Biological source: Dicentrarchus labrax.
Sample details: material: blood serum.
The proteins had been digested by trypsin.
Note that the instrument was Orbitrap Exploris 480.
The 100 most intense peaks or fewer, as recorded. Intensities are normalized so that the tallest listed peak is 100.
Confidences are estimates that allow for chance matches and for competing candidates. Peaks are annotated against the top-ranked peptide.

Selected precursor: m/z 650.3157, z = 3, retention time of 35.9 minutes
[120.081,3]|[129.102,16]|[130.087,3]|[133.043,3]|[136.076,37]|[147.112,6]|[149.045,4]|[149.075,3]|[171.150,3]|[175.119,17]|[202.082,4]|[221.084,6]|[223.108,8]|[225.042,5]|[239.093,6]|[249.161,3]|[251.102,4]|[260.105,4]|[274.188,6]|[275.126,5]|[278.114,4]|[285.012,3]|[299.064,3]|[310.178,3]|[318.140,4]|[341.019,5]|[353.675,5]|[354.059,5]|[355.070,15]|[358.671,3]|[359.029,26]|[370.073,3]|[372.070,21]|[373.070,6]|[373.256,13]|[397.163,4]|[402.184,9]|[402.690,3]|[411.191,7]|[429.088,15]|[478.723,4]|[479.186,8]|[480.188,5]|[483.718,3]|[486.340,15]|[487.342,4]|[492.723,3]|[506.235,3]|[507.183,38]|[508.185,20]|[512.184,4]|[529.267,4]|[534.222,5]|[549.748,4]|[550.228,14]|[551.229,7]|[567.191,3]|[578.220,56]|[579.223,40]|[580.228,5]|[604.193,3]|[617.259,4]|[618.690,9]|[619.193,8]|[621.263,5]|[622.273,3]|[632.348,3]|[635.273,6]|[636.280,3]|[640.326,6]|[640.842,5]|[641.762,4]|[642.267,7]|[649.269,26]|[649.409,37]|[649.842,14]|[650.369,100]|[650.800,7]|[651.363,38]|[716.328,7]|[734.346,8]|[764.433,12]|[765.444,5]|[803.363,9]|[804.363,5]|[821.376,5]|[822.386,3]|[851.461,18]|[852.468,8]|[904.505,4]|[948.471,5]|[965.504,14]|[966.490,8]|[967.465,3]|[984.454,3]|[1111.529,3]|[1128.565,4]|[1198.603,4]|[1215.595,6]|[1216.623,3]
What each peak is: Imm-Y at 136.08 | y1 at 175.12 | b2 at 260.11 | y2 at 274.19 | b5^2 at 318.14 | b6-18^2 at 358.67 | y3 at 373.26 | b3 at 397.16 | b7-18^2 at 402.18 | b7^2 at 411.19 | b8-18^2 at 483.72 | y4 at 486.34 | y4+i at 487.34 | b8^2 at 492.72 | b4 at 534.22 | b9^2 at 549.75 | b5-18 at 617.26 | b5 at 635.27 | b5+i at 636.28 | b11-18^2 at 641.76 | b11-17^2 at 642.27 | b6-18 at 716.33 | b6 at 734.35 | y6 at 764.43 | y6+i at 765.44 | b7-18 at 803.36 | b7-18+i at 804.36 | b7 at 821.38 | b7+i at 822.39 | y7 at 851.46 | y7+i at 852.47 | y8-17 at 948.47 | y8 at 965.50 | b8 at 984.45 | y9-17 at 1111.53 | y9 at 1128.57 | y10 at 1215.60
Proposed peptides: {"MQHHTVSYNSDYLVVR": "99%"}
PTMs: none | Formula: C85H129N25O26S | Precursor error: -0.4 ppm | Share of listed intensity explained: 28% | Backbone bonds with an ion: 13 of 15 | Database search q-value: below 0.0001 | Organism: Dicentrarchus labrax | Measured neutral mass: 1947.925 Da